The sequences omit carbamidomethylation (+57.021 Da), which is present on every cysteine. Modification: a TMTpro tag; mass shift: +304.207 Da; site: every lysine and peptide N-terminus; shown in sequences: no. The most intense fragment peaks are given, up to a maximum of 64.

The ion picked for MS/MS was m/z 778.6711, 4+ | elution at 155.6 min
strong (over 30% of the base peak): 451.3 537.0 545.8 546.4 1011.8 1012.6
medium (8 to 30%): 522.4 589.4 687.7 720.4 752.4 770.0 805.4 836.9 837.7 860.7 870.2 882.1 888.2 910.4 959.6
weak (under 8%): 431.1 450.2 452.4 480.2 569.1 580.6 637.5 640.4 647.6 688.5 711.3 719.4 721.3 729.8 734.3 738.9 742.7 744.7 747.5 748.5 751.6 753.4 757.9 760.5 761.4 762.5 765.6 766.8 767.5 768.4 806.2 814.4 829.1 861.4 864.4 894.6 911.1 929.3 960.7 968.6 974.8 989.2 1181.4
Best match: TDLLIVLSDVEGLFDSPPGSDDAK [secure, 99%]
Elemental formula: C126[13C]14H225N27[15N]4O47; Calculated mass: 3110.6520 Da; Error: +1.1 ppm; Matched intensity: 55%; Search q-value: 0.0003; From protein: Delta-1-pyrroline-5-carboxylate synthase (ALDH18A1, P54886); Residues: 259-282; Organism: Homo sapiens
Fragment annotation:
* 451.3 = y1
* 452.4 = y1 M+1
* 522.4 = y2
* 537.0 = b7++
* 545.8 = y8++
* 589.4 = y9++
* 637.5 = y3
* 687.7 = b10++
* 720.4 = y11++
* 747.5 = b4
* 752.4 = y4
* 753.4 = y4 M+1
* 805.4 = y13++
* 836.9 = b13++
* 860.7 = b5
* 870.2 = y14++
* 910.4 = b14++ or y15-H2O++
* 959.6 = b6
* 960.7 = b6 M+1
* 1011.8 = b16++

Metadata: Taxonomy: Homo sapiens. Recorded for this sample: strain: HEK293A; material: cells; extract: streptavidin pulldown of biotinylated proteins; multiplexed conditions: Galphaq(Q209L)-TurboID, Galphaq(wild type)-TurboID, TurboID-CaaX control. Digestion of the proteins employed trypsin. The instrument was Orbitrap Fusion, and the fragmentation method was CID. The fragment scans are low resolution (about ±0.5 m/z).